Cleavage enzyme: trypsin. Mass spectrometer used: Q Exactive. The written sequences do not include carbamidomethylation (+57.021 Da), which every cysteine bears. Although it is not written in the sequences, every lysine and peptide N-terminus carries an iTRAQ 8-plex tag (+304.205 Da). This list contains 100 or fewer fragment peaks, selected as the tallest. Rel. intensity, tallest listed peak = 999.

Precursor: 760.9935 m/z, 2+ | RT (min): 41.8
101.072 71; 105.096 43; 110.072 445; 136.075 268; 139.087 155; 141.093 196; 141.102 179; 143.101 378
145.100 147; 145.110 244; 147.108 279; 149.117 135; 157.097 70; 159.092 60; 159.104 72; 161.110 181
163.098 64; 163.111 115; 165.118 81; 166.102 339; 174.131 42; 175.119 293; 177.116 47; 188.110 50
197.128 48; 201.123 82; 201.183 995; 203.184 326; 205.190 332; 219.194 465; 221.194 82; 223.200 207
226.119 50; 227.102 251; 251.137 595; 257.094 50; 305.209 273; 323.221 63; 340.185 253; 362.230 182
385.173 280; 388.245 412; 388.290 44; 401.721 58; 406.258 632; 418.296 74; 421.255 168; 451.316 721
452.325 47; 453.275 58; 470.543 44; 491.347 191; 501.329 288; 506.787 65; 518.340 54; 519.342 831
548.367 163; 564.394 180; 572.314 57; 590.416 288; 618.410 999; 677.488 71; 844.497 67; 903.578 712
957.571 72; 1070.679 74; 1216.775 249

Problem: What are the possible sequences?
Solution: TLVPELIK (firm)

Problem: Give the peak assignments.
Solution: b3 at 618.410 | b2 at 519.342 | y1 at 451.316 | y5 at 903.578 | b1 at 406.258 | a3 at 590.416 | b2-H2O at 501.329 | intact tag at 305.209 | int. PEL at 340.185 | a2 at 491.347 | y2 at 564.394 | b7 at 1070.679 | y3 at 677.488 | b5 at 844.497

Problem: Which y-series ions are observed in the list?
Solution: y1, y2, y3 and y5.

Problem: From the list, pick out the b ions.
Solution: b1, b2, b3, b5 and b7.

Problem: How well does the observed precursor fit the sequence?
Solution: The deviation from the calculated m/z of 760.9972 is -4.9 ppm.

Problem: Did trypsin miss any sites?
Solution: None present.